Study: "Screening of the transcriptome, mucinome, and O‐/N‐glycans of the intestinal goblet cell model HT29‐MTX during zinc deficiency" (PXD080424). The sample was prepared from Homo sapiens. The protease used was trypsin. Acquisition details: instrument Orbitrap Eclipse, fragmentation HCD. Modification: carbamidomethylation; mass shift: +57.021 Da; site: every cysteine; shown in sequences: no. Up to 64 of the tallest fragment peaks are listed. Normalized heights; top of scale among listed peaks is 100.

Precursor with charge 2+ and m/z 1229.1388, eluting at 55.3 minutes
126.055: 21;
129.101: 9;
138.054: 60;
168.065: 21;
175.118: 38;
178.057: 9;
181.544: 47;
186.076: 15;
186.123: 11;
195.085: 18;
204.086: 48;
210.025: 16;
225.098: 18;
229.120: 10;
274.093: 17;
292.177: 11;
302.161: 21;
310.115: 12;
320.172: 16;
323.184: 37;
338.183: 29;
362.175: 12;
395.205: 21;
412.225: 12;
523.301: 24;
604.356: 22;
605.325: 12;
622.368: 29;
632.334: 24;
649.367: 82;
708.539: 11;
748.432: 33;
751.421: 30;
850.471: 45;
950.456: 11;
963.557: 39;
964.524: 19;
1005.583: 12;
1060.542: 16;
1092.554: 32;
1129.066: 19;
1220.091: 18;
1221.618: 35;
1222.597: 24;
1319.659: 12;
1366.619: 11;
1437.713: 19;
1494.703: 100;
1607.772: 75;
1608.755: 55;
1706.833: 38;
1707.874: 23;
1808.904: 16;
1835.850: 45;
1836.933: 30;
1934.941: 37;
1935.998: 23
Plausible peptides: {"LSHGKVEVIGTDESQEVPYTIR": "99%"}
Formula: C107H173N29O37
Error: +3.4 ppm
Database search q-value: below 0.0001
Protein match: Mucin-5AC (MUC5AC, P98088)
Taxon: Homo sapiens
Precursor neutral mass: 2456.263 Da
Stretches of unproven order: L1-S2, T11-D12, S14-E16, P18-I21
Marked peaks: 175.118: y1; 649.367: y5; 748.432: y6; 1092.554: y9; 1221.618: y10; 1437.713: y12; 1494.703: y13; 1607.772: y14; 1706.833: y15; 1934.941: y17; 1060.542: y19++; 1129.066: y20++; 338.183: b3; 395.205: b4; 523.301: b5; 622.368: b6; 751.421: b7; 850.471: b8; 963.557: b9; 1808.904: b17; 632.334: y5-NH3; 320.172: b3-H2O; 604.356: b6-H2O; 186.123: internal-GK; 195.085: internal-HG; 225.098: internal-SH; 323.184: internal-HGK